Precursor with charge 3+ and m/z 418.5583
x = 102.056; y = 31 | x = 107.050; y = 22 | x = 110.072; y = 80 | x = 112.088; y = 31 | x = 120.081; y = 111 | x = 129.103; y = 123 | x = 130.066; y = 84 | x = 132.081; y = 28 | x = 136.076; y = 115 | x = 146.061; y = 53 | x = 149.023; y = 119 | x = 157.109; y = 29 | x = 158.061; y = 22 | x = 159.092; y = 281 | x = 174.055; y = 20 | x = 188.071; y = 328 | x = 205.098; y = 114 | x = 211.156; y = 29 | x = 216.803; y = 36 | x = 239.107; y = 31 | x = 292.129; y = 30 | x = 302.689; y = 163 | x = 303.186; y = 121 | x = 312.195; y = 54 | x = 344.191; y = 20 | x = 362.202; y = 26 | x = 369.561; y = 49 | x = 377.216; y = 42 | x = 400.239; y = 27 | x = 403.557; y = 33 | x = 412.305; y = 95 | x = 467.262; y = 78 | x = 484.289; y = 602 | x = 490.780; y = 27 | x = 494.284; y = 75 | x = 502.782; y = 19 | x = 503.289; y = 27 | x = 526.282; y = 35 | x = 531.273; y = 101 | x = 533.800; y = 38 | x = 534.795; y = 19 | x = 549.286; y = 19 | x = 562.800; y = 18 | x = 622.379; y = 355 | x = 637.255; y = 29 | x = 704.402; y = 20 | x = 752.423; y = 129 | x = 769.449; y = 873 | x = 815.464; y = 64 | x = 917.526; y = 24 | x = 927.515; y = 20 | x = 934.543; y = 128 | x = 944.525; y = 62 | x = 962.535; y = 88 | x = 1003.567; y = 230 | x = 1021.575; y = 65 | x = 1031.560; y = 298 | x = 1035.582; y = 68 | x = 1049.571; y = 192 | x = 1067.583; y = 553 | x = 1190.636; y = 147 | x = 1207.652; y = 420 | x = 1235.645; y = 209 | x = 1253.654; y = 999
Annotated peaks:
| m/z | ion |
|---|---|
| 112.09 | immonium R-NH3 |
| 120.08 | immonium F |
| 159.09 | immonium W |
| 205.10 | y1 |
| 292.13 | y2 |
| 344.19 | b5(2+) |
| 362.20 | y5(2+) |
| 531.27 | b4 |
| 549.29 | y8(2+) |
| 815.46 | b6 |
| 934.54 | a7 |
| 944.53 | b7-H2O |
| 962.54 | b7 |
| 1021.58 | a8 |
| 1031.56 | b8-H2O |
| 1049.57 | b8 |
| 1253.65 | p |
Plausible peptides:
  RMKDRKFSW, 0.99
PTMs: none
Calculated mass: 1252.6499 Da
Matched intensity: 31%
Protein: Ubiquitin carboxyl-terminal hydrolase 20 (USP20, Q9Y2K6)
Residues: 326-334
Organism: Homo sapiens
Neutral mass: 1252.653 Da
Residues whose order the peaks leave open: M2-D4

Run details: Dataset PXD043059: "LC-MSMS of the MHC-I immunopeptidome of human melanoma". Sample source (organism): Homo sapiens. Recorded for this sample: extract: MHC class I immunoprecipitated peptides. No protease was used to prepare these peptides. Instrument: orbitrap.